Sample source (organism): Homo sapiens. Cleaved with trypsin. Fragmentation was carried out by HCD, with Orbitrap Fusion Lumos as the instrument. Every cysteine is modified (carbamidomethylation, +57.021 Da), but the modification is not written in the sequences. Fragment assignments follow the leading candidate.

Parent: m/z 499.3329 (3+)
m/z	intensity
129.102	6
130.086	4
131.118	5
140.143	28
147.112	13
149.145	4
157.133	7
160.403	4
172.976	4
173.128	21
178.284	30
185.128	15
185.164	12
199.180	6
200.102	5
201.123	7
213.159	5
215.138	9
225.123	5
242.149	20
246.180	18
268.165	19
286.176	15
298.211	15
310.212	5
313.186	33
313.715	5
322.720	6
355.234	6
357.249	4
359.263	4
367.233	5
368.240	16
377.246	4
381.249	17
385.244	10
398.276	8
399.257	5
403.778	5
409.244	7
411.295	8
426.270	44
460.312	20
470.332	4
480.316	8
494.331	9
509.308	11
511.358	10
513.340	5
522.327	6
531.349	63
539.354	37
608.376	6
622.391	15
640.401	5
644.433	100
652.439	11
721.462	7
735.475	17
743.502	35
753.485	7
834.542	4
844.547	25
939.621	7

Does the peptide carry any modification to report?
No, there is none to report.

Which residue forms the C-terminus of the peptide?
K = lysine.

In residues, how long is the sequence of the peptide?
The peptide is 14 residues long.

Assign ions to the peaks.
644.433 y6, 531.349 y5, 426.270 b4, 539.354 b5, 743.502 y7, 313.186 b3, 844.547 y8, 173.128 int(TV-CO), 460.312 y4, 242.149 b2, 268.165 int(LAT-H2O), 246.180 y2, 735.475 b7-H2O, 298.211 int(ALL), 286.176 int(LAT), 185.128 int(AL), 147.112 y1, 185.164 int(VL-CO), 652.439 b6, 385.244 int(TVLA), 511.358 a5, 215.138 int(LT), 411.295 int(ALLL), 398.276 a4, 409.244 b4-NH3, 157.133 int(AL-CO), 201.123 int(TV), 753.485 b7, 939.621 y9-H2O, 322.720 y6++, 129.102 y1-H2O, 522.327 b5-NH3, 399.257 int(LATL), 513.340 y5-H2O, 213.159 int(VL), 225.123 b2-NH3, 313.715 y6-H2O++, 200.102 int(QA), 359.263 y3, 130.086 y1-NH3, 834.542 b8-H2O

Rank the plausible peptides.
{"IQALLLTVLATLVK": "very high"}